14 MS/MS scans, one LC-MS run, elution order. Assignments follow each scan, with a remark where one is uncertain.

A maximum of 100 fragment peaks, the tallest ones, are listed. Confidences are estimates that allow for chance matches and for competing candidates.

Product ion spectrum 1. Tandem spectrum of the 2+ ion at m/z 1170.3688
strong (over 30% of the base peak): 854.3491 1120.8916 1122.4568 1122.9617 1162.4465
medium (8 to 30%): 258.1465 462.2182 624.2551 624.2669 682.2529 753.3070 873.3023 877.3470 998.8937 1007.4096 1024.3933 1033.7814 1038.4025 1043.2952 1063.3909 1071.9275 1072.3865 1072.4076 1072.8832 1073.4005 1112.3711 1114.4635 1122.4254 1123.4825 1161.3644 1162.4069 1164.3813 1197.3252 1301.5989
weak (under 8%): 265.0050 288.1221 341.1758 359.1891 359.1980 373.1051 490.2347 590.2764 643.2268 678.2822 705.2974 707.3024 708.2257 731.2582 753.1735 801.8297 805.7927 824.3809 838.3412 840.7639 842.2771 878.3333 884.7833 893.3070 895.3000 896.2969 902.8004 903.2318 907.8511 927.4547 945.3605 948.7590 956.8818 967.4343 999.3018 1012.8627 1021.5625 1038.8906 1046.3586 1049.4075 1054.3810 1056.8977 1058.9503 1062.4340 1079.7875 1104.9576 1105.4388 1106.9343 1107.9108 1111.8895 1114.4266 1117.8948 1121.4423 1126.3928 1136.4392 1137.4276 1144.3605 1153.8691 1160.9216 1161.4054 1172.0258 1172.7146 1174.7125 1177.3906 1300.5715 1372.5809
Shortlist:
1. TGVTS(+79.97)TS(+79.97)DS(+79.97)EEEGDDQEGEK (less likely)
2. TGVTST(+79.97)S(+79.97)DS(+79.97)EEEGDDQEGEK (less likely)
3. TGVTS(+79.97)T(+79.97)SDS(+79.97)EEEGDDQEGEK (less likely)
4. TGVTS(+79.97)T(+79.97)S(+79.97)DSEEEGDDQEGEK (less likely)
Annotation (best match): 258.1465 = b3; 341.1758 = b4-H2O; 359.1891 = b4; 462.2182 = y4; 590.2764 = y5; 705.2974 = y6; 877.3470 = y8; 1161.3644 = p-H2O²⁺

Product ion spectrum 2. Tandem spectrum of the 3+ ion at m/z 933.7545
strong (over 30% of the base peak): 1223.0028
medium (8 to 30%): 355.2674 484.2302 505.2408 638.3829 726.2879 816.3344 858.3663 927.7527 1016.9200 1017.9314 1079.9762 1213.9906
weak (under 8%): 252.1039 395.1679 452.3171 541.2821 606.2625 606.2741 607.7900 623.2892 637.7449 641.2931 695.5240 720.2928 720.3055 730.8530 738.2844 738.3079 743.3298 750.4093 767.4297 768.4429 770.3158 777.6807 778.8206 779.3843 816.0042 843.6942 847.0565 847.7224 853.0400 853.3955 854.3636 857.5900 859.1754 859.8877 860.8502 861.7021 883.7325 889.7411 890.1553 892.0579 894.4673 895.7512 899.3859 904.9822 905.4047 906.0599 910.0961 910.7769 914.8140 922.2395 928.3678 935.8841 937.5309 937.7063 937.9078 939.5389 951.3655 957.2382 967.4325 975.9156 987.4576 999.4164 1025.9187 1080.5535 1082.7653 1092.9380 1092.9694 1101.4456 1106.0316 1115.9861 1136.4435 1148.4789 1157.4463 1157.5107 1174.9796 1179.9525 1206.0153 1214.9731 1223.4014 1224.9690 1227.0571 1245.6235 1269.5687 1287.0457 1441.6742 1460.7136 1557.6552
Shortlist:
1. LLKPGEEPSEYTDEEDTKD(-18.01)HNKQD (about even)
2. LLKPGEEPSEYTDEEDTKDHNKQD(-18.01) (less likely)
3. LLKPGEEPSEYTDEEDT(-18.01)KDHNKQD (less likely)
Annotation (best match): 355.2674 = b3; 452.3171 = b4; 484.2302 = y8²⁺; 606.2625 = y10²⁺; 623.2892 = y5-H2O; 638.3829 = b6; 641.2931 = y5; 720.3055 = y6-H2O; 738.3079 = y6; 750.4093 = b7-NH3; 767.4297 = b7; 770.3158 = y13-NH3²⁺; 778.8206 = y13²⁺; 858.3663 = y22³⁺; 927.7527 = p-H2O³⁺; 967.4325 = b17²⁺; 1016.9200 = y17²⁺; 1079.9762 = b19²⁺; 1080.5535 = b10; 1213.9906 = y21-H2O²⁺; 1223.0028 = y21²⁺; 1269.5687 = b22²⁺; 1287.0457 = y22²⁺; 1441.6742 = b13-H2O

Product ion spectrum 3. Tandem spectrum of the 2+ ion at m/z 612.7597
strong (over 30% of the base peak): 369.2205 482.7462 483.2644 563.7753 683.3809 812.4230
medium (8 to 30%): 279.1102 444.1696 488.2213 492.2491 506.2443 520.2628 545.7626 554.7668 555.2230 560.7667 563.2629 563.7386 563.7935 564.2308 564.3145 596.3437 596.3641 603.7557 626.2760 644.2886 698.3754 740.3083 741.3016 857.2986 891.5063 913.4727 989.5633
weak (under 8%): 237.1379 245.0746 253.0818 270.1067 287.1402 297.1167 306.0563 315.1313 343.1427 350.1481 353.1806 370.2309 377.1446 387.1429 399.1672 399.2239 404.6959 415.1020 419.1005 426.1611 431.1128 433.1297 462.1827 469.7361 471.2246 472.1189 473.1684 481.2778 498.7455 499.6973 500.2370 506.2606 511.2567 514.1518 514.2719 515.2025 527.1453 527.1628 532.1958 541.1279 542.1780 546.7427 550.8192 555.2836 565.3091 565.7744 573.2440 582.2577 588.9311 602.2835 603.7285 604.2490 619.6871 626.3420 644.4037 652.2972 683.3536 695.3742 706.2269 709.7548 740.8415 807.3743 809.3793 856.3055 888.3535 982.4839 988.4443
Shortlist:
1. SGS(+79.97)TESLNPRP (more likely than not)
2. S(+79.97)GSTESLNPRP (less likely)
Annotation (best match): 315.1313 = b4-H3PO4; 369.2205 = y3; 444.1696 = b5-H3PO4; 483.2644 = y4; 506.2443 = b10-H3PO4²⁺; 520.2628 = y10-H3PO4²⁺; 563.7753 = p-H3PO4²⁺; 596.3437 = y5; 603.7557 = p-H2O²⁺; 604.2490 = p-NH3²⁺; 644.2886 = b7-H3PO4; 683.3809 = y6; 812.4230 = y7; 856.3055 = b8; 913.4727 = y8; 982.4839 = y9-H3PO4

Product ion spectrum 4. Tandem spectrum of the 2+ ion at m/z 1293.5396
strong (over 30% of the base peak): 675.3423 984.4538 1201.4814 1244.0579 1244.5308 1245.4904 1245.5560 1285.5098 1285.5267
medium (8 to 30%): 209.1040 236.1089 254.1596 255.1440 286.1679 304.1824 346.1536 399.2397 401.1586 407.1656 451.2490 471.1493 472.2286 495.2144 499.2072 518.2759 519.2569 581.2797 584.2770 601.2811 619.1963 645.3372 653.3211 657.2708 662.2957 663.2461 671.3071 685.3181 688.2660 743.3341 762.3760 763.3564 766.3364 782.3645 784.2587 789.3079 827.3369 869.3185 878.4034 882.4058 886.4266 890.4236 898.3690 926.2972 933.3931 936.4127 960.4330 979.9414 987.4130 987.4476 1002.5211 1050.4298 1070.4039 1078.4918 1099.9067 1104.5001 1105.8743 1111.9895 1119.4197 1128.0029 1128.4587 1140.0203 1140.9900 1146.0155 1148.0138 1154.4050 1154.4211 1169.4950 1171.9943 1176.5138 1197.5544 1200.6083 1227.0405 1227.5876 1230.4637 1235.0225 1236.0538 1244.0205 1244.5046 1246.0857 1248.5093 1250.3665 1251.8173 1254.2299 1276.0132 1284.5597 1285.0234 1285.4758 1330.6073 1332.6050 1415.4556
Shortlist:
1. HALQNSDC(+57.02)TELDS(+79.97)GSQSGELSNR at M+1 (less likely)
2. HALQNSDC(+57.02)TELDSGS(+79.97)QSGELSNR at M+1 (less likely)
Annotation (best match): 209.1040 = b2; 304.1824 = b3-H2O; 675.3423 = y6; 762.3760 = y7; 766.3364 = b7; 890.4236 = y8; 960.4330 = y9-NH3; 1201.4814 = y11; 1244.0579 = p-H3PO4²⁺

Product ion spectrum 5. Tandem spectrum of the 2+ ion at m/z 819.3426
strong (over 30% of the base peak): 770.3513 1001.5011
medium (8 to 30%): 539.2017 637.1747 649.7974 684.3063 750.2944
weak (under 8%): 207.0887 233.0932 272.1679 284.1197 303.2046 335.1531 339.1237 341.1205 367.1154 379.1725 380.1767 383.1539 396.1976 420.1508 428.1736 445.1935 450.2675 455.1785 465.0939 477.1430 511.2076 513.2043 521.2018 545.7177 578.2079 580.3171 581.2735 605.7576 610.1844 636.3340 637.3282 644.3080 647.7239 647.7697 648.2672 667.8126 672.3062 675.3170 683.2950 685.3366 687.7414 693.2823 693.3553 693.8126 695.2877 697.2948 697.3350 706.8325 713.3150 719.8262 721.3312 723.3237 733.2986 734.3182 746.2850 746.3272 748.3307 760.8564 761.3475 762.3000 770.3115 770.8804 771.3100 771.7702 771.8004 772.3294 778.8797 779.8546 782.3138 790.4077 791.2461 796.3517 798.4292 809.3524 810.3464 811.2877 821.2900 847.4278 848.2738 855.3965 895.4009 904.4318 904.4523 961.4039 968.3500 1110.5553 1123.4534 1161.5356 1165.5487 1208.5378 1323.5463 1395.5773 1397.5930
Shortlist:
1. TAS(+79.97)HC(+57.02)PGGPGGEFGVK (almost certain)
Mods: phosphorylation on S3 and carbamidomethylation on C5; Formula: C66H101N20O25PS; Error: +0.1 ppm; Specificity: one end was not made by the enzyme
Annotation: 303.2046 = y3; 379.1725 = b4-H3PO4; 450.2675 = y4; 465.0939 = int. S(+79.97)HC(+57.02); 477.1430 = b4; 539.2017 = b5-H3PO4; 545.7177 = b12-H3PO4²⁺; 581.2735 = y12²⁺; 636.3340 = y6; 637.1747 = b5; 647.7697 = b14-H3PO4²⁺; 648.2672 = b14-H3PO4²⁺+i; 649.7974 = y13²⁺; 684.3063 = y14-H3PO4²⁺; 687.7414 = b14-H2O²⁺; 693.2823 = b7-H3PO4; 693.3553 = y7; 697.2948 = b15-H3PO4²⁺; 719.8262 = y15-H3PO4²⁺; 733.2986 = y14²⁺; 746.2850 = b15²⁺; 750.2944 = b8-H3PO4; 770.3513 = p-H3PO4²⁺; 790.4077 = y8; 791.2461 = b7; 810.3464 = p-H2O²⁺; 847.4278 = y9; 848.2738 = b8; 904.4523 = y10; 961.4039 = b11-H3PO4; 1001.5011 = y11; 1161.5356 = y12

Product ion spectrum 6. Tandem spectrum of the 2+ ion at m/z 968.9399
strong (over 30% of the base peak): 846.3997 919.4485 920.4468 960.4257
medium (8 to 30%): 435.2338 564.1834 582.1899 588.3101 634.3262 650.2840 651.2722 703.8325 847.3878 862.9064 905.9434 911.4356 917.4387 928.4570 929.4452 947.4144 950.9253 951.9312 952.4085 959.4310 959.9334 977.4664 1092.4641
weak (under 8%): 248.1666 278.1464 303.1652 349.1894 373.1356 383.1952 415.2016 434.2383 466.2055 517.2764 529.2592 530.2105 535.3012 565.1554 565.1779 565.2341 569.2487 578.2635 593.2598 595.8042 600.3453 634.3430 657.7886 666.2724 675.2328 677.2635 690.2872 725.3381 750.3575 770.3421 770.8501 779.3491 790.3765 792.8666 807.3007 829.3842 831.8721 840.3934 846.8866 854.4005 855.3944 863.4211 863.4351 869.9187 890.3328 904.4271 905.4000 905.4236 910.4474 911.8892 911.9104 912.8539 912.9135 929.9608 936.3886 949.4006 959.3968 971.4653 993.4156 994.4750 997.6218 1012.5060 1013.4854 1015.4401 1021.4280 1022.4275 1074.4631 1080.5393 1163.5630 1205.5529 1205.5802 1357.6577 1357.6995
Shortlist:
1. IPASQHTQNWSAT(+79.97)WTK at M+1 (less likely)
2. IPASQHTQNWSATWT(+79.97)K at M+1 (less likely)
Annotation (best match): 434.2383 = y3; 517.2764 = y4-H3PO4; 588.3101 = y5-H3PO4; 634.3262 = b6; 846.3997 = b8-NH3; 862.9064 = y15-H3PO4²⁺; 863.4351 = b8; 911.8892 = y15²⁺; 919.4485 = p-H3PO4²⁺; 959.3968 = y7; 959.4310 = p-H2O²⁺; 959.9334 = p-NH3²⁺; 977.4664 = b9; 1163.5630 = b10

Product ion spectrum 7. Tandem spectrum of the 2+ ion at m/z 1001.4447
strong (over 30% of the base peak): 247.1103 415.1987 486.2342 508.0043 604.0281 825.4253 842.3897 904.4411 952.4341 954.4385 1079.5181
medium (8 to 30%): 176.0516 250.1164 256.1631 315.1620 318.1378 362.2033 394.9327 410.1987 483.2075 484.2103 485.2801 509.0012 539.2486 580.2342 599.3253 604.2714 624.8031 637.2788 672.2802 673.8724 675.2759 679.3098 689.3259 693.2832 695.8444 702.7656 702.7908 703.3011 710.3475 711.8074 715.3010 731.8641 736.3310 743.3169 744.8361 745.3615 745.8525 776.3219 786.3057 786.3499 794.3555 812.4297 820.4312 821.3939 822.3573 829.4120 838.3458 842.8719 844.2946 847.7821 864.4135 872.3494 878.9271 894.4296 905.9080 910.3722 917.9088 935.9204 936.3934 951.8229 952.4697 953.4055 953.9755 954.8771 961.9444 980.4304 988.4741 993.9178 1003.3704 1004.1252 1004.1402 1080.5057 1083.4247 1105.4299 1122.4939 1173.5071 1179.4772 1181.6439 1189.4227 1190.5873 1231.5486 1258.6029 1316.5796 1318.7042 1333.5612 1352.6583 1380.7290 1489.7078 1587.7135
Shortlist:
1. LGGAEEERPGT(+79.97)PELAPAPM (more likely than not)
Annotation: 247.1103 = y2; 410.1987 = b5-H2O; 415.1987 = y4; 486.2342 = y5; 539.2486 = b6-H2O; 580.2342 = b11-H2O²⁺; 599.3253 = y6; 675.2759 = int. PGT(+79.97)PEL; 693.2832 = b13-H2O²⁺; 710.3475 = y7-H2O; 745.3615 = b15-H3PO4²⁺; 794.3555 = b15²⁺; 825.4253 = y8; 829.4120 = b17-H3PO4²⁺; 842.3897 = b8; 842.8719 = b16²⁺; 917.9088 = b18-H2O²⁺; 935.9204 = y18-H2O²⁺; 936.3934 = y18-NH3²⁺; 952.4697 = p-H3PO4²⁺; 1079.5181 = b11-H3PO4; 1489.7078 = b15-H3PO4; 1587.7135 = b15

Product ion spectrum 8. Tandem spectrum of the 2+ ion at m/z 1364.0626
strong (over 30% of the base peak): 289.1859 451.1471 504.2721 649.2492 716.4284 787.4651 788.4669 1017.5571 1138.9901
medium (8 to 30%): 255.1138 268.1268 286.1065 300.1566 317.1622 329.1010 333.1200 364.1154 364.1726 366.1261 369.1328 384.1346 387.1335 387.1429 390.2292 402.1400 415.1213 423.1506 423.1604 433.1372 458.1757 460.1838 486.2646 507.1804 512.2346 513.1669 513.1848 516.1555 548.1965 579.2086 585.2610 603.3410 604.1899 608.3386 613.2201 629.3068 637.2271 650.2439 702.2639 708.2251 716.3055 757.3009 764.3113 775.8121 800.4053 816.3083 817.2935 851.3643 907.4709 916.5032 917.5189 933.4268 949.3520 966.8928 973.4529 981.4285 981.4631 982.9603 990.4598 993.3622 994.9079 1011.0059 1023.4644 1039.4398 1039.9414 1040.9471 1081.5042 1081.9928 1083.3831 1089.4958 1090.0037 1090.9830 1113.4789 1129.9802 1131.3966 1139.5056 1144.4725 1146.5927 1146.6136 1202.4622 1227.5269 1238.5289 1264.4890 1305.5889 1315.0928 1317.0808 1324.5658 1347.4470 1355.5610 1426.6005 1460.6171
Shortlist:
1. M(+15.99)SESPTPC(+57.02)SGSS(+79.97)FEETEALVNTAAK at M+1 (about even)
2. M(+15.99)SESPTPC(+57.02)SGS(+79.97)SFEETEALVNTAAK at M+1 (about even)
3. M(+15.99)SESPTPC(+57.02)S(+79.97)GSSFEETEALVNTAAK at M+1 (less likely)
Annotation (best match): 289.1859 = y3; 364.1154 = b3; 390.2292 = y4; 402.1400 = int. PC(+57.02)SG; 423.1506 = a4; 433.1372 = b4-H2O; 451.1471 = b4; 486.2646 = y5-H2O; 504.2721 = y5; 548.1965 = b5; 603.3410 = y6; 649.2492 = b6; 716.4284 = y7; 787.4651 = y8; 788.4669 = y8+i; 916.5032 = y9; 990.4598 = y19-H3PO4²⁺; 993.3622 = b9; 1017.5571 = y10; 1039.4398 = y19²⁺; 1039.9414 = y19²⁺+i; 1089.4958 = y21-H3PO4²⁺; 1090.0037 = y21-H3PO4²⁺+i; 1129.9802 = y21-NH3²⁺; 1146.5927 = y11

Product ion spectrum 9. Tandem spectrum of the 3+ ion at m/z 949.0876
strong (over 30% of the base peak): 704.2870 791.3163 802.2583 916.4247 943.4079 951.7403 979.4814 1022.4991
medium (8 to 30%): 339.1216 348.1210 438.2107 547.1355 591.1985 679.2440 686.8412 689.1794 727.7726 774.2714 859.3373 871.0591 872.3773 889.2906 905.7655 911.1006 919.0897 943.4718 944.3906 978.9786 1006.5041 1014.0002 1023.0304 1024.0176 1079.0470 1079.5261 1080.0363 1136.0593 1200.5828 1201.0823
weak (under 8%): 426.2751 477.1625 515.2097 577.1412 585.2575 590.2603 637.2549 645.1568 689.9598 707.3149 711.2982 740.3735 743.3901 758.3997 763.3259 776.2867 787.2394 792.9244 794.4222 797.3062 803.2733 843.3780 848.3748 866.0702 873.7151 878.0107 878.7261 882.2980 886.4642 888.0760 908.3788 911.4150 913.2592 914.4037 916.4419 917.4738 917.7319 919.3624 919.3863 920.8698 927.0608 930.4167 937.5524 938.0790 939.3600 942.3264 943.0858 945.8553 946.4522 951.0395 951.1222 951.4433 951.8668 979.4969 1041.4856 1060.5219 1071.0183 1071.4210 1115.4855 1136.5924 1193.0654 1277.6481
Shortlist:
1. DS(+79.97)YENLSADGEVLHTQGPVDGSLYAK (highly likely)
Mods: phosphorylation on S2; Formula: C119H182N31O48P; Error: -2.9 ppm; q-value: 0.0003; Specificity: one end was not made by the enzyme
Annotation: 348.1210 = b3-H3PO4; 477.1625 = b4-H3PO4; 591.1985 = b5-H3PO4; 686.8412 = y13²⁺; 689.1794 = b5; 704.2870 = b6-H3PO4; 743.3901 = y14²⁺; 774.2714 = a6; 791.3163 = b7-H3PO4; 792.9244 = y15²⁺; 797.3062 = b14-NH3²⁺; 802.2583 = b6; 889.2906 = b7; 916.4247 = p-H3PO4³⁺; 942.3264 = b8-H2O; 943.0858 = p-H2O³⁺; 943.4079 = p-NH3³⁺; 943.4718 = y18²⁺; 978.9786 = y19²⁺; 1006.5041 = y10; 1014.0002 = y20-NH3²⁺; 1022.4991 = y20²⁺; 1079.0470 = y21²⁺; 1136.0593 = y22²⁺; 1200.5828 = y23²⁺; 1201.0823 = y23²⁺+i

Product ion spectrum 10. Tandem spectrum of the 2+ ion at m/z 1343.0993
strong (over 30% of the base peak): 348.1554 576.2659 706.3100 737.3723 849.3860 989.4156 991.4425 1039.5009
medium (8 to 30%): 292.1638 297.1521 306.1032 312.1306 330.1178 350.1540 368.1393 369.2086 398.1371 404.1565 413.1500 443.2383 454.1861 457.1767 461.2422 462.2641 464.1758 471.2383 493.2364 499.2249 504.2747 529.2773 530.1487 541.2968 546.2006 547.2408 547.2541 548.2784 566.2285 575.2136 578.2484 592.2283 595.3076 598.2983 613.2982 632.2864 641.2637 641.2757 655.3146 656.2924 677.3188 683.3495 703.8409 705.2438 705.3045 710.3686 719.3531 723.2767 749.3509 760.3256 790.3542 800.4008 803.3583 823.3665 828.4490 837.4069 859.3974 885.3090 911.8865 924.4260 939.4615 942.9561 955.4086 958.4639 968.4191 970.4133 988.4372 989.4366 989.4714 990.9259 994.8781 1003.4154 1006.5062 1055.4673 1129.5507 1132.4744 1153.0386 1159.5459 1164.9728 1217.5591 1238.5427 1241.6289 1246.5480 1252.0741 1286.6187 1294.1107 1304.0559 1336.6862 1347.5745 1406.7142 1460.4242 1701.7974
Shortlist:
1. M(+15.99)SILDEPGEPPS(+79.97)PSLTTTSTSQWK (highly likely)
Mods: oxidation on M1 and phosphorylation on S12; Formula: C112H178N27O45PS; Error: -3.3 ppm; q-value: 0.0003; Specificity: one end was not made by the enzyme
Annotation: 348.1554 = b3; 443.2383 = b4-H2O; 461.2422 = b4; 548.2784 = y4; 576.2659 = b5; 677.3188 = a6; 705.3045 = b6; 800.4008 = y15-H3PO4²⁺; 837.4069 = y7; 849.3860 = y15²⁺; 859.3974 = b8; 924.4260 = b9-CH4SO; 970.4133 = b9-H2O; 988.4372 = b9; 1039.5009 = y9; 1055.4673 = y19²⁺; 1217.5591 = y22-NH3²⁺; 1294.1107 = p-H3PO4²⁺; 1336.6862 = y12

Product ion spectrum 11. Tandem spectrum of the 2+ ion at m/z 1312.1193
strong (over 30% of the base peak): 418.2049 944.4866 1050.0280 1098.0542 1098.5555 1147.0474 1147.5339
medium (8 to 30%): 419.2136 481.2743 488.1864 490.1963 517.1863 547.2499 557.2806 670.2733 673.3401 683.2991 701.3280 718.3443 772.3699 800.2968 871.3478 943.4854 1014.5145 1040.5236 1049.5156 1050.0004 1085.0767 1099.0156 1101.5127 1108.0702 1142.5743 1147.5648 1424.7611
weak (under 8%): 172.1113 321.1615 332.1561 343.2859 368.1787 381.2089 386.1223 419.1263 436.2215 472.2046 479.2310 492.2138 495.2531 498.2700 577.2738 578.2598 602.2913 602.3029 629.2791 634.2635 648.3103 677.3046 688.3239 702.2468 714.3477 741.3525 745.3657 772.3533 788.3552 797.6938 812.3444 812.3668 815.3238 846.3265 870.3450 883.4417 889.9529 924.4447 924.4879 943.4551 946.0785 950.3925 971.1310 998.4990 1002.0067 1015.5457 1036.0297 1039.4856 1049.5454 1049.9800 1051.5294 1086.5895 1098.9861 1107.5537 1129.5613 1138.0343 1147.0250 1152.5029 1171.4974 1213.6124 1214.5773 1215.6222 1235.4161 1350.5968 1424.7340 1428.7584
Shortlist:
1. SLEPPPGS(+79.97)PGEAPLAGAAPSLQDEVR at M+1 (more likely than not)
Annotation: 629.2791 = y5-NH3; 943.4854 = y8; 944.4866 = y8+i; 1014.5145 = y9; 1049.5454 = y22-H3PO4²⁺; 1050.0004 = y21²⁺; 1098.0542 = y23-H3PO4²⁺; 1098.5555 = y23-H3PO4²⁺+i; 1101.5127 = b12-H3PO4; 1138.0343 = y23-H2O²⁺; 1142.5743 = y11; 1147.0474 = y23²⁺; 1213.6124 = y12

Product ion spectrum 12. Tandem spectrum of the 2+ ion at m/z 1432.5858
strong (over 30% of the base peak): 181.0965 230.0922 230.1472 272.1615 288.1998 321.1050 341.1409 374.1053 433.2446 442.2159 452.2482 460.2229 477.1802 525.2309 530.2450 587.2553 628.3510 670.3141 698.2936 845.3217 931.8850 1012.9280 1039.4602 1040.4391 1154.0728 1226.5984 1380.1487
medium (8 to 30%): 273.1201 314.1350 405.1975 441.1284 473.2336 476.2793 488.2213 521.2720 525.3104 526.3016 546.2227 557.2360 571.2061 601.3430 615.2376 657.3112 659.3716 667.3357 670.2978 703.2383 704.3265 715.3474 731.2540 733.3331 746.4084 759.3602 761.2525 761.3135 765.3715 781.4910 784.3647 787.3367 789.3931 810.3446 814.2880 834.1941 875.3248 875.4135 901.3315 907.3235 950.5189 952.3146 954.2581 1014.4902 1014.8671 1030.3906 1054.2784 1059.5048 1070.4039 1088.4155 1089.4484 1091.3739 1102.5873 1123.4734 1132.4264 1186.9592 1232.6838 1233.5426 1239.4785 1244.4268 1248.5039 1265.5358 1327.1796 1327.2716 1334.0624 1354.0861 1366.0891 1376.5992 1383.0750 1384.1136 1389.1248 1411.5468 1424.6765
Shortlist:
1. GMEGLISPTEAM(+15.99)GNSNGASS(+79.97)SC(+57.02)PGWLR at M+2 (less likely)
2. GMEGLISPTEAM(+15.99)GNSNGAS(+79.97)SSC(+57.02)PGWLR at M+2 (less likely)
3. GMEGLISPTEAM(+15.99)GNS(+79.97)N(+0.98)GASSSC(+57.02)PGWLR at M+1 (less likely)
Annotation (best match): 288.1998 = y2; 460.2229 = a5; 488.2213 = b5; 628.3510 = y5; 670.3141 = b7-H2O; 875.4135 = y7; 1030.3906 = y19-H2O²⁺; 1233.5426 = b12; 1239.4785 = y11-H2O; 1354.0861 = y26-H3PO4²⁺

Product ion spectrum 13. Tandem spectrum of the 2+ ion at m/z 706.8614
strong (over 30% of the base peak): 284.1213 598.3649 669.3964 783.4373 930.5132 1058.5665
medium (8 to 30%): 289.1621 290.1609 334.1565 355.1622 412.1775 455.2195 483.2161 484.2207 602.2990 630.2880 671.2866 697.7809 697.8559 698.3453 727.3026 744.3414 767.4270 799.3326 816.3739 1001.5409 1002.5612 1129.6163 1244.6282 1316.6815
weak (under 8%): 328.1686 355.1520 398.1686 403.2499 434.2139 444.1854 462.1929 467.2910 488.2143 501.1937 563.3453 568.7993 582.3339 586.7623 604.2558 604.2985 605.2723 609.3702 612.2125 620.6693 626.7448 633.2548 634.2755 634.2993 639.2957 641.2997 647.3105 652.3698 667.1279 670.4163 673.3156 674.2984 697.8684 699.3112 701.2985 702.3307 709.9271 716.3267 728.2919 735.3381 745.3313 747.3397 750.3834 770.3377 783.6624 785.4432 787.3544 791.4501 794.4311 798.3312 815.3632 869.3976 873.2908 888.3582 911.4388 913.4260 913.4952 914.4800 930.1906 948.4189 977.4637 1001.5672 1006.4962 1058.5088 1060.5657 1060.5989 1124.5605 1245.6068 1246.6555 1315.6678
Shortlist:
1. PADAGAFNAPVINR (almost certain)
Mods: none; Formula: C62H97N19O19; Error: -8.9 ppm; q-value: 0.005; Specificity: one end was not made by the enzyme
Annotation: 284.1213 = b3; 289.1621 = y2; 355.1622 = b4; 412.1775 = b5; 455.2195 = a6; 483.2161 = b6; 598.3649 = y5; 630.2880 = b7; 652.3698 = y6-NH3; 669.3964 = y6; 697.8684 = p-H2O²⁺; 698.3453 = p-NH3²⁺; 716.3267 = a8; 727.3026 = b8-NH3; 744.3414 = b8; 783.4373 = y7; 798.3312 = b9-NH3; 815.3632 = b9; 913.4952 = y8-NH3; 930.5132 = y8; 1001.5409 = y9; 1058.5665 = y10; 1124.5605 = b12; 1129.6163 = y11; 1244.6282 = y12; 1315.6678 = y13; 1316.6815 = y13+i

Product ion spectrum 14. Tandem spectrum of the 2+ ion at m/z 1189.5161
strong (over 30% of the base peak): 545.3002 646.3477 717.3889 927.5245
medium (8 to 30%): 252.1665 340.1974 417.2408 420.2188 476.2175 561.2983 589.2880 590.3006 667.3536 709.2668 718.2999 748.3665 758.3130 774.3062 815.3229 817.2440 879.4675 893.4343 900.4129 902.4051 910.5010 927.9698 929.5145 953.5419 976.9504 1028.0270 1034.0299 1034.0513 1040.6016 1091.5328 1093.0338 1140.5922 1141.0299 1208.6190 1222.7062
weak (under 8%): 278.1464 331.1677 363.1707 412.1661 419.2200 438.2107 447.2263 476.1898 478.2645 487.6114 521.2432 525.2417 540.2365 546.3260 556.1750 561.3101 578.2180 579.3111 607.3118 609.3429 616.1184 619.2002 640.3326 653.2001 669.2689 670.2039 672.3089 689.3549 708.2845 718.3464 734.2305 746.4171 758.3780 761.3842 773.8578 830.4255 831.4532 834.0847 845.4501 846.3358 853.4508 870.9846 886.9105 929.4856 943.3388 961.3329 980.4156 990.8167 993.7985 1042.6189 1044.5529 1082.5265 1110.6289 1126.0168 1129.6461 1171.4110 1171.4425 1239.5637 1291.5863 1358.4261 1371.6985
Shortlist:
1. EPTPS(+79.97)IAS(+79.97)DIS(+79.97)LPIATQELR (about even)
2. EPT(+79.97)PSIAS(+79.97)DIS(+79.97)LPIATQELR (less likely)
3. EPT(+79.97)PS(+79.97)IASDIS(+79.97)LPIATQELR (less likely)
Annotation (best match): 417.2408 = y3; 545.3002 = y4; 607.3118 = b6-H3PO4; 646.3477 = y5; 717.3889 = y6; 758.3130 = b7-H2O; 910.5010 = y8-NH3; 927.5245 = y8; 943.3388 = b8; 976.9504 = y17-H3PO4²⁺; 1040.6016 = y9; 1171.4425 = b10; 1222.7062 = y11-H3PO4

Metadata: The sample was obtained from Homo sapiens. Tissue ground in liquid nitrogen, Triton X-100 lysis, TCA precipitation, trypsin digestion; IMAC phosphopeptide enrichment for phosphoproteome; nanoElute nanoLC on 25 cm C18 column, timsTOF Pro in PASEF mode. The protein sample was treated with trypsin for digestion.